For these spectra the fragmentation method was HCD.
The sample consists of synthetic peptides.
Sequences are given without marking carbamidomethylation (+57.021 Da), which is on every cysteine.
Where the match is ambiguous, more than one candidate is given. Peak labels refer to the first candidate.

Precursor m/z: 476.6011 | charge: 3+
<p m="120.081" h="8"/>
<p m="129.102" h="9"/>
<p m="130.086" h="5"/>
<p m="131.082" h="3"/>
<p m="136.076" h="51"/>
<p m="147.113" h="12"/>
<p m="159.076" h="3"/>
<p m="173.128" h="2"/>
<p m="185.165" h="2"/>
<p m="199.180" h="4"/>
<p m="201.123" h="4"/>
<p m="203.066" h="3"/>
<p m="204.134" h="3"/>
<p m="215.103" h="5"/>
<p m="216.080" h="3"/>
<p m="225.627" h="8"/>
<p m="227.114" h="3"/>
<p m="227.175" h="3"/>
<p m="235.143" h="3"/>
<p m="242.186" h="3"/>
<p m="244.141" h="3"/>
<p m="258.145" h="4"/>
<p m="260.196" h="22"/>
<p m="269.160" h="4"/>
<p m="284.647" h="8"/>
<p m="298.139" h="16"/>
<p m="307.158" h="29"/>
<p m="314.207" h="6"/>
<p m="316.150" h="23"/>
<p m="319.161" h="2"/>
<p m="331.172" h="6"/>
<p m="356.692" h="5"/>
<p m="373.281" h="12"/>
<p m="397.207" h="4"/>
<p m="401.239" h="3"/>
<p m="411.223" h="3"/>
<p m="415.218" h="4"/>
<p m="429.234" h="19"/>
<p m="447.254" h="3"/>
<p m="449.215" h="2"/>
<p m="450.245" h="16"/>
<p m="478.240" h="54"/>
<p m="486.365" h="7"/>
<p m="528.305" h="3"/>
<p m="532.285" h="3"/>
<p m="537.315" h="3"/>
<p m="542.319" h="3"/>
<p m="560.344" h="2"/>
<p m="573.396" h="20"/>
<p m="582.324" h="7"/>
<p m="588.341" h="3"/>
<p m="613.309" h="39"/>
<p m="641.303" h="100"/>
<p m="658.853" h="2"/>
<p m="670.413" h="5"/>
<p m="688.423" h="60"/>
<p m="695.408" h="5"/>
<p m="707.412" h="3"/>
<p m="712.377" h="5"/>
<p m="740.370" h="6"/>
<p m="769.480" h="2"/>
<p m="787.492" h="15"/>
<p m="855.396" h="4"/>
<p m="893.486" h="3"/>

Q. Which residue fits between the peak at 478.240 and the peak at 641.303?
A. The observed gap, 163.063, agrees with the residue mass of tyrosine (Y), 163.063.

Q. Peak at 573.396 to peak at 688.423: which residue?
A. A difference of 115.027 is observed; it matches aspartate (D), residue mass 115.027.

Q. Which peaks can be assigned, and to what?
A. y(1) at 147.113, y(2) at 260.196, y(3) at 373.281, y(4) at 486.365, y(5) at 573.396, y(6) at 688.423, y(7) at 787.492, b(2) at 244.141, b(3) at 331.172, b(4) at 478.240, b(5) at 641.303, b(6) at 740.370, b(7) at 855.396, y(1)-H2O at 129.102, y(1)-NH3 at 130.086, y(2)-H2O at 242.186, y(6)-H2O at 670.413, y(7)-H2O at 769.480, b(2)-NH3 at 227.114, a(4) at 450.245, a(5) at 613.309, a(6) at 712.377, int(SL-CO) at 173.128, int(LI-CO) at 199.180, int(SL) at 201.123, int(DS) at 203.066, int(VD) at 215.103, int(LI) at 227.175, int(DSL-H2O) at 298.139, int(SLI) at 314.207, int(DSL) at 316.150, int(VDSL) at 415.218, int(DSLI) at 429.234, imm(F) at 120.081, imm(Y) at 136.076

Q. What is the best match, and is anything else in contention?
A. SRSFYVDSLIIK 99%

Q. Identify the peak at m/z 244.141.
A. For m/z 244.141, the assignment is b(2): the first 2 residues (SR), charge 1+.

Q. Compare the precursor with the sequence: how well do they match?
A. The deviation from the calculated m/z of 476.6013 is -0.4 ppm.